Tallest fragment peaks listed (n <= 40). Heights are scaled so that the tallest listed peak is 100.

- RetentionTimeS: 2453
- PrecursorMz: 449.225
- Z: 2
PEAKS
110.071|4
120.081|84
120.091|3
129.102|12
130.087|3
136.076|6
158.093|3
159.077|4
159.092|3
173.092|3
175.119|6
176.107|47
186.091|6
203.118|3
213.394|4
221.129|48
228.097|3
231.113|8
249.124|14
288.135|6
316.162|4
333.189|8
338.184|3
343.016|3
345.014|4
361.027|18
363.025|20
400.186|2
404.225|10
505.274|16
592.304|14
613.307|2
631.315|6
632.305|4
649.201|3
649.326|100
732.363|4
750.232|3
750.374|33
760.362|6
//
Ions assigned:
ion	m/z
y1+ +R	175.12
y3+ +TG	333.19
y4+ +A	404.23
y5+ +T	505.27
y6+ +S	592.30
y7+ +G	649.33
y8+ +T	750.37
b2+ +FT	249.12
y1-NH3+	158.09
y3-NH3+	316.16
y7-H2O+	631.32
y7-NH3+	632.31
y8-H2O+	732.36
b2-H2O+	231.11
b3-H2O+	288.14
a2+	221.13
internal TG	159.08
internal TA	173.09
F immonium	120.08
Top hit: FTGSTATGR (confidence 99%)
PTMs: none | Formula: C37H60N12O14 | Intensity explained: 70% | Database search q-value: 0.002 | Precursor neutral mass: 896.435 Da

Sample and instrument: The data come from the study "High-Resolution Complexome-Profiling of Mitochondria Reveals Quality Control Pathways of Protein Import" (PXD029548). Sampled organism(s): Saccharomyces cerevisiae. Digestion protease: trypsin. Instrument = Orbitrap Exploris 480.